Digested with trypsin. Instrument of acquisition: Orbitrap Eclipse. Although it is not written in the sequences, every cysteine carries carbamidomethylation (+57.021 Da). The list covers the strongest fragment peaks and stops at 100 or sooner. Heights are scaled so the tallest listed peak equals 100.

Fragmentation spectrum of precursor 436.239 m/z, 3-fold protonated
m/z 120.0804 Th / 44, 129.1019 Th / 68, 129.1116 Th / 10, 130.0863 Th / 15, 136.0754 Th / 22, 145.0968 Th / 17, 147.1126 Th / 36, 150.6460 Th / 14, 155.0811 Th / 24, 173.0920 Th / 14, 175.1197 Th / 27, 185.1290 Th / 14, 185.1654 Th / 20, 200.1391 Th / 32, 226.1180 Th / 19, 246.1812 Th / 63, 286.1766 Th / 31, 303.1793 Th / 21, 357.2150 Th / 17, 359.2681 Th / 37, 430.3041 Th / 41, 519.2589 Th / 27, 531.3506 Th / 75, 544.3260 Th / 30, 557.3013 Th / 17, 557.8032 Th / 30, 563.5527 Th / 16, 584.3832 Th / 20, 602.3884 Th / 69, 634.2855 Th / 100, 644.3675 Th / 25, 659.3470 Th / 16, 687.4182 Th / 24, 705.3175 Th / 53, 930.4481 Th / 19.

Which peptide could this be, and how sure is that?
KAFGDDAATAIVK
Probability correct: 99%
Lower-ranked matches: none in contention

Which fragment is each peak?
- 120.08: immonium F
- 129.10: y1-H2O
- 130.09: y1-NH3
- 145.10: int AT-CO
- 147.11: y1
- 155.08: int AT-H2O
- 173.09: int AT
- 185.13: int AI
- 200.14: b2
- 246.18: y2
- 286.18: int TAI
- 357.22: int ATAI
- 359.27: y3
- 430.30: y4
- 519.26: b5
- 531.35: y5
- 584.38: y6-H2O
- 602.39: y6
- 634.29: b6
- 705.32: b7
- 930.45: b10-H2O

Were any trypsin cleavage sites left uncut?
Cleavage did not occur after K1; the total is 1.

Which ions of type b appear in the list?
b2, b5, b6 and b7.

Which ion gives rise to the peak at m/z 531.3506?
m/z 531.3506 is assigned as y5, that is, the last 5 residues (TAIVK), charge 1+.

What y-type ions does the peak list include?
y1, y2, y3, y4, y5 and y6.